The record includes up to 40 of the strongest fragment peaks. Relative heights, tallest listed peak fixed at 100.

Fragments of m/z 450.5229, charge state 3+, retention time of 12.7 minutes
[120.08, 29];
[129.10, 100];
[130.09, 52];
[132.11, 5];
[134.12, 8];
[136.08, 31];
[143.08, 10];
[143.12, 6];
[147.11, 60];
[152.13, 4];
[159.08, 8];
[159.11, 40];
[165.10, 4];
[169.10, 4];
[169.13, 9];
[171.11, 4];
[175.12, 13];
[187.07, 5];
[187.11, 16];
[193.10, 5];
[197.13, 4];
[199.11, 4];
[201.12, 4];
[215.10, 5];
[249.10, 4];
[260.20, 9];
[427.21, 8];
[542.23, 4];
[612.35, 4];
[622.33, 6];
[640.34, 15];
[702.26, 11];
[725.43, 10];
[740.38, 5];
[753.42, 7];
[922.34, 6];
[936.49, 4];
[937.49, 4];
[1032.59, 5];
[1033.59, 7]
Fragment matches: 175.12 [y1] | 427.21 [y3] | 542.23 [y4] | 702.26 [y5] | 922.34 [y7] | 143.08 [b2] | 136.08 [Imm-Y]
Sequence: AAVDAGYC[+57.0215]DHDR
Assignment confidence: 0.99
Runners-up: nothing close
Mods: carbamidomethylation on C8
Calculated monoisotopic mass: 1348.5466 Da
Mass error: +0.2 ppm
Cleavages seen: 6 of 11
Residues whose order the peaks leave open: V3-A5, G6-Y7, H10-D11

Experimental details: Proteolysis was carried out with trypsin. Spectra were acquired by HCD fragmentation; the instrument was Q Exactive HF.